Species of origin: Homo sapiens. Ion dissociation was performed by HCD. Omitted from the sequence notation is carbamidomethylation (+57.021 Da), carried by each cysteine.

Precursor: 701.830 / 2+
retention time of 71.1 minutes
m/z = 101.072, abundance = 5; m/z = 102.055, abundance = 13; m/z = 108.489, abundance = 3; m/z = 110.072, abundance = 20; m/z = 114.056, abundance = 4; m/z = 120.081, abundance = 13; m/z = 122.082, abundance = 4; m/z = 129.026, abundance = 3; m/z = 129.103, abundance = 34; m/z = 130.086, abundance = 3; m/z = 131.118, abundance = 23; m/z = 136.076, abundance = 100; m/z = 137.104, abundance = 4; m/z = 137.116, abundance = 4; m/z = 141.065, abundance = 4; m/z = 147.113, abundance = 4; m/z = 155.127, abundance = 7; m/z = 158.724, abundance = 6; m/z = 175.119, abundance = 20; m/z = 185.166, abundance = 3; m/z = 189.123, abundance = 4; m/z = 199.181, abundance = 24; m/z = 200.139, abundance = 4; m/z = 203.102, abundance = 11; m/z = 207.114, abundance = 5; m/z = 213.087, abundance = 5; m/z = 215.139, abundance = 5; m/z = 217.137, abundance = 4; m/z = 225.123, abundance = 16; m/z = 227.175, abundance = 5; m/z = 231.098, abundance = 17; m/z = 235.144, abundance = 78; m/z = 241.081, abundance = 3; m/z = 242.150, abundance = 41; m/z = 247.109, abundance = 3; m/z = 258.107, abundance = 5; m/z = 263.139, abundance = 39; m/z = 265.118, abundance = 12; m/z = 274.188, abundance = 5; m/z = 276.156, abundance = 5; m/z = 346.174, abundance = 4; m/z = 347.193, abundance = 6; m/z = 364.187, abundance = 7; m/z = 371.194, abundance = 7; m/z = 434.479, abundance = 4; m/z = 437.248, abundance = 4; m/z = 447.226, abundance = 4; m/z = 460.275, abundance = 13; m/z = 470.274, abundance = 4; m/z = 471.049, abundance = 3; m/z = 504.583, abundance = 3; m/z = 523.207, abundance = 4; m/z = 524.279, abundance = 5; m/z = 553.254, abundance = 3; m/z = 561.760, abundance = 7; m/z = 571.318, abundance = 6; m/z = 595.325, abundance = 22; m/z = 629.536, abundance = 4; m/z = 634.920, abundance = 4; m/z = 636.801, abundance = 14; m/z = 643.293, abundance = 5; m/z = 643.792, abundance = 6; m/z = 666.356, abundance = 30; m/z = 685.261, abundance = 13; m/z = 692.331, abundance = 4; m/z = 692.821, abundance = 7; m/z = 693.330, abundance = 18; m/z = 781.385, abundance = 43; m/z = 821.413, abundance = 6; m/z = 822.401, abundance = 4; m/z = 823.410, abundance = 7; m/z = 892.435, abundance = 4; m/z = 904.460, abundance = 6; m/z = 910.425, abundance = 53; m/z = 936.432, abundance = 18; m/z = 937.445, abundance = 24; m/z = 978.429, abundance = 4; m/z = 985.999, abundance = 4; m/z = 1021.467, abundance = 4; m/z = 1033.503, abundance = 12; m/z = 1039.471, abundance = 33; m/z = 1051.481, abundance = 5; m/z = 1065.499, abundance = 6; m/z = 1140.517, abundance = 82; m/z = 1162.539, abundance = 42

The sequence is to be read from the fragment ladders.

The precursor ion at m/z 701.830 carries charge 2+, so its neutral mass is 1401.645 Da.

y series, C-terminal residue first, counted from water plus a proton (19.018):
y1 175.119: +156.101 = R
y2 274.188: +99.069 = V
y3 437.248: +163.060 = Y
y4 524.279: +87.031 = S
y5 595.325: +71.046 = A
y6 666.356: +71.031 = A
y7 781.385: +115.029 = D
y8 910.425: +129.040 = E
y9 1039.471: +129.046 = E
y10 1140.517: +101.046 = T
Remainder from the last y ion to MH+: 262.14 = perhaps V + Y (order unknown)

b ladder as read from the N-terminus, with a proton (1.007) as the base:
b2 263.139: +262.132 = perhaps V + Y (order unknown)
b3 364.187: +101.048 = T

Together the steps give [gap 262.132]TEEDAASYVR, with each open stretch written as its mass.

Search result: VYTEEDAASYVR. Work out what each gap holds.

VY weighs 262.132, for the gap of 262.132.
Whole peptide: calculated 1401.641 Da, measured 1401.645.

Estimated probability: 0.99
Fragment annotation:
imm. Y	136.076
y10	1140.517
a2	235.144
y8	910.425
y7	781.385
b2	263.139
y9	1039.471
y6	666.356
y5	595.325
y1	175.119
TE internal	231.098
imm. E	102.055
YT internal	265.118
TE-CO internal	203.102
b3	364.187
precursor-H2O^2+	692.821
y10-H2O^2+	561.760
y11-H2O^2+ iso1	643.792
DAA internal	258.107
y4	524.279
y11-H2O^2+	643.293
y2	274.188
TE-H2O internal	213.087
y3	437.248
y9-H2O	1021.467
YTEE internal	523.207
b3-H2O	346.174
YT-H2O internal	247.109